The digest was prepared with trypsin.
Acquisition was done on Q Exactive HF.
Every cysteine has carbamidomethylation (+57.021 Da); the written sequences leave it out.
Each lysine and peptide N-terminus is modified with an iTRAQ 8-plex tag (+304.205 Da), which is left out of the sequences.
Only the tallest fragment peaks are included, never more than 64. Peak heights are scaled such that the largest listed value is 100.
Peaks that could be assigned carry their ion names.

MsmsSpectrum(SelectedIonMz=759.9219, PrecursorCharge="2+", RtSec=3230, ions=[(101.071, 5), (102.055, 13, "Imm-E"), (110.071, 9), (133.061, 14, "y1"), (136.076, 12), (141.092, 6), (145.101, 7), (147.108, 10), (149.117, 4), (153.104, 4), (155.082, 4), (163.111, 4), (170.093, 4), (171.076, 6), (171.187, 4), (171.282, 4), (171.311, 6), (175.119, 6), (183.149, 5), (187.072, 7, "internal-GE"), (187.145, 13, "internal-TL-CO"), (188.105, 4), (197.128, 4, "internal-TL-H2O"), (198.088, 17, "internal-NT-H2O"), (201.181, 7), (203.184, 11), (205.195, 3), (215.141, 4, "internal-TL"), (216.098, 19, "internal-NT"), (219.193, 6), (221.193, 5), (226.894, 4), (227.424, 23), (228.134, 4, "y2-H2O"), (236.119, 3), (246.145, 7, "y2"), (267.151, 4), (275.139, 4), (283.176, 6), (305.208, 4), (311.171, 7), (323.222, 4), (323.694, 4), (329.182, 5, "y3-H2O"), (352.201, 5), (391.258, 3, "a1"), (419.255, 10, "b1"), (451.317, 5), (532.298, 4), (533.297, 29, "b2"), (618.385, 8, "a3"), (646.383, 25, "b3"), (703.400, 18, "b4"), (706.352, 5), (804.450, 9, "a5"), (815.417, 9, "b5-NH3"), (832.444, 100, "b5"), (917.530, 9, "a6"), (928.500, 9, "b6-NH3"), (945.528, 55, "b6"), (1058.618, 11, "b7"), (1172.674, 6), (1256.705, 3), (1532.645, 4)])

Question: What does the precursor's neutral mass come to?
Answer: 1517.829 Da, where the mass equals 2 times (m/z − 1.00728).

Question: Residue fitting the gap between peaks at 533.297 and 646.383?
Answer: The gap is 113.086, which matches leucine or isoleucine (L/I), residue mass 113.084.

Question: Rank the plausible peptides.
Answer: NNLGELINTLN 99%

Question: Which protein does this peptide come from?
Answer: Triosephosphate isomerase (TPI1, A0A452ET55), residues 66 to 76; number of other genes with the same peptide: 1.

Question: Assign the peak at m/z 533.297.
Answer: The peak at m/z 533.297 is b2: the first 2 residues (NN), charge 1+.

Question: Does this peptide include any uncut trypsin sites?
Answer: It has none.

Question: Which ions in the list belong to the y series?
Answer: y1 and y2.